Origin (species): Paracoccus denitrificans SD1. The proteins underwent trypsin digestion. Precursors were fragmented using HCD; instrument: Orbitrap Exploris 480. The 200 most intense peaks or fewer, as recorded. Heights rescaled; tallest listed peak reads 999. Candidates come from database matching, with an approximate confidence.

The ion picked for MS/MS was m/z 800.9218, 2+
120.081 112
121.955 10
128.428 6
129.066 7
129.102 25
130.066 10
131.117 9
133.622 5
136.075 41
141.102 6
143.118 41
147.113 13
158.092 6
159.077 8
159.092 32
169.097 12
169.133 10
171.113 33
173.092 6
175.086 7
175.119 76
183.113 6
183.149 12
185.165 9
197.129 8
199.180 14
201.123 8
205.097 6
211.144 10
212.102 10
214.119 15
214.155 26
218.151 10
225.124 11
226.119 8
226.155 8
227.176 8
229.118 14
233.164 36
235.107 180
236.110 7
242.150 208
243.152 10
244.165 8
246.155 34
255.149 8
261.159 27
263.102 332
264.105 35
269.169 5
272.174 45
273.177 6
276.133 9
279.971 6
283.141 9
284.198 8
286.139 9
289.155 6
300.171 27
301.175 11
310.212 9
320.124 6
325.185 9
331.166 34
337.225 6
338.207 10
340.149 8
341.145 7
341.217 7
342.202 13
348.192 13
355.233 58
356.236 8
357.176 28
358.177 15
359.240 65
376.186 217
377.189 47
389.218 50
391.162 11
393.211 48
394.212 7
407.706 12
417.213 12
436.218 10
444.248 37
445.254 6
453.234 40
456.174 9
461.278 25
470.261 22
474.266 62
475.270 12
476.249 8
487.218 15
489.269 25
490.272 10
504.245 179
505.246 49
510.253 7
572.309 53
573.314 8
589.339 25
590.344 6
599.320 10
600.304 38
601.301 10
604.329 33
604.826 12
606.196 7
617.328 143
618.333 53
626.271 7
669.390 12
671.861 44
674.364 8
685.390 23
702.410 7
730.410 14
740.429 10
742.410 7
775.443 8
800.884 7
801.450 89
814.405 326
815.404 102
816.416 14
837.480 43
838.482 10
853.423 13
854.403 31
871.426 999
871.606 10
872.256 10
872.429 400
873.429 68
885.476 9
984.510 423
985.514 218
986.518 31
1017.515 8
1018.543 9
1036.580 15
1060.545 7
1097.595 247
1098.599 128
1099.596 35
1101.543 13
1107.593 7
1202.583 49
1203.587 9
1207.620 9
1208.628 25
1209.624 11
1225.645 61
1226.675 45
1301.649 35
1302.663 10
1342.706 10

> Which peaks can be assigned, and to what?
871.426 -> y8, 984.510 -> y9, 872.429 -> y8 13C, 263.102 -> b2, 814.405 -> y7, 1097.595 -> y10, 985.514 -> y9 13C, 376.186 -> b3, 242.150 -> int. LQ, 235.107 -> a2, 504.245 -> b4, 617.328 -> b5, 1098.599 -> y10 13C, 120.081 -> imm(F), 815.404 -> y7 13C, 175.119 -> y1, 873.429 -> y8 13C2, 359.240 -> y3, 474.266 -> y4, 1225.645 -> y11, 355.233 -> int. LQL, 618.333 -> b5 13C, 389.218 -> int. FLQ, 505.246 -> b4 13C, 377.189 -> b3 13C, 143.118 -> int. LG-CO, 600.304 -> b5-NH3, 233.164 -> int. FL-CO, 1099.596 -> y10 13C2, 264.105 -> b2 13C, 246.155 -> y2, 171.113 -> int. LG, 604.329 -> y11-H2O²⁺, 854.403 -> y8-NH3, 986.518 -> y9 13C2, 261.159 -> int. FL, 214.155 -> int. LQ-CO, 1208.628 -> y11-NH3, 487.218 -> b4-NH3, 199.180 -> int. LL-CO, 730.410 -> b6, 229.118 -> int. DI, 853.423 -> y8-H2O, 348.192 -> a3, 407.706 -> y7²⁺, 475.270 -> y4 13C, 604.826 -> y11-H2O²⁺ 13C, 1209.624 -> y11-NH3 13C, 436.218 -> y8²⁺, 243.152 -> int. LQ 13C, 599.320 -> b5-H2O, 283.141 -> int. GPQ, 456.174 -> int. PQDD, 476.249 -> a4, 356.236 -> int. LQL 13C, 227.176 -> int. LL, 201.123 -> int. DI-CO, 226.119 -> int. PQ, 284.198 -> int. LLG, 236.110 -> a2 13C, 341.145 -> int. PQD, 158.092 -> y1-NH3

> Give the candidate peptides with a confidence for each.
{"DFLQLLGPQDDIAR": 0.99}

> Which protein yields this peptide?
L-threonine dehydratase (ilvA, A1AZB5), residues 345 to 358.

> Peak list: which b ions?
b2, b3, b4, b5 and b6.